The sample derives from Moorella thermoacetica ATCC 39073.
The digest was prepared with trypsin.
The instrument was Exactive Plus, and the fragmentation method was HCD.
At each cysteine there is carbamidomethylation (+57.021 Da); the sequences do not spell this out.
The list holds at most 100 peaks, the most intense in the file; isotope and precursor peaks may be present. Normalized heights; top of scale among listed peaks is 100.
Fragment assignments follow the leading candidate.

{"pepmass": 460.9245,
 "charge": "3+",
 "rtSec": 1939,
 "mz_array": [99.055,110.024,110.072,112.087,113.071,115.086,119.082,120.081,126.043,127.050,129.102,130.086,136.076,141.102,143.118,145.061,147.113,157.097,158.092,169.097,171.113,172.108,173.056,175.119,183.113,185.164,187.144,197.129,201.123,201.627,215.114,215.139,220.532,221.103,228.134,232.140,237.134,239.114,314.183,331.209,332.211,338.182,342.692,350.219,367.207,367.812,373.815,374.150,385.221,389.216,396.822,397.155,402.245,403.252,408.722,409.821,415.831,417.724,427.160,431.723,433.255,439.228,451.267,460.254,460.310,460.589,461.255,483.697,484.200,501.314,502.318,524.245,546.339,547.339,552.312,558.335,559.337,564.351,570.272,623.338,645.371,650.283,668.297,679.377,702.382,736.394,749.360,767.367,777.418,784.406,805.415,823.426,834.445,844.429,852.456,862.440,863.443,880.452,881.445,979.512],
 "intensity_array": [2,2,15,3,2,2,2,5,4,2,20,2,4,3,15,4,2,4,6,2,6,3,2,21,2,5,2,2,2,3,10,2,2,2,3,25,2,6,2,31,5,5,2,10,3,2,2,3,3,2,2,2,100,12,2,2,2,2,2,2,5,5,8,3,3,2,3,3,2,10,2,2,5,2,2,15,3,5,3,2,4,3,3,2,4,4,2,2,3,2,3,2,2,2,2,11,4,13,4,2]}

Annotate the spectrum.
| m/z | ion |
|---|---|
| 175.119 | y1 |
| 232.140 | y2 |
| 331.209 | y3 |
| 402.245 | y4 |
| 201.627 | y4(2+) |
| 501.314 | y5 |
| 558.335 | y6 |
| 645.371 | y7 |
| 702.382 | y8 |
| 350.219 | b3 |
| 451.267 | b4 |
| 564.351 | b5 |
| 679.377 | b6 |
| 736.394 | b7 |
| 823.426 | b8 |
| 880.452 | b9 |
| 979.512 | b10 |
| 158.092 | y1-NH3 |
| 215.114 | y2-NH3 |
| 314.183 | y3-NH3 |
| 385.221 | y4-NH3 |
| 342.692 | y8-H2O(2+) |
| 433.255 | b4-H2O |
| 546.339 | b5-H2O |
| 805.415 | b8-H2O |
| 862.440 | b9-H2O |
| 431.723 | b9-H2O(2+) |
| 185.164 | a2 |
| 852.456 | a9 |
| 127.050 | GS-H2O internal |
| 129.102 | GV-CO internal |
| 143.118 | VA-CO internal |
| 145.061 | GS internal |
| 157.097 | GV internal |
| 171.113 | VA internal |
| 173.056 | N[+0.9840]G internal |
| 187.144 | TL-CO internal |
| 197.129 | TL-H2O internal |
| 215.139 | TL internal |
| 221.103 | HT-H2O internal |
| 228.134 | GVA internal |
| 237.134 | VH internal |
| 239.114 | HT internal |
| 338.182 | VHT internal |
| 110.072 | imm(H) |
| 112.087 | imm(R-NH3) |
| 332.211 | y3+i |
| 403.252 | y4+i |
| 502.318 | y5+i |
| 547.339 | b5-H2O+i |
| 559.337 | y6+i |
| 863.443 | b9-H2O+i |

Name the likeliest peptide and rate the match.
LVHTLN[+0.9840]GSGVAVGR (99%)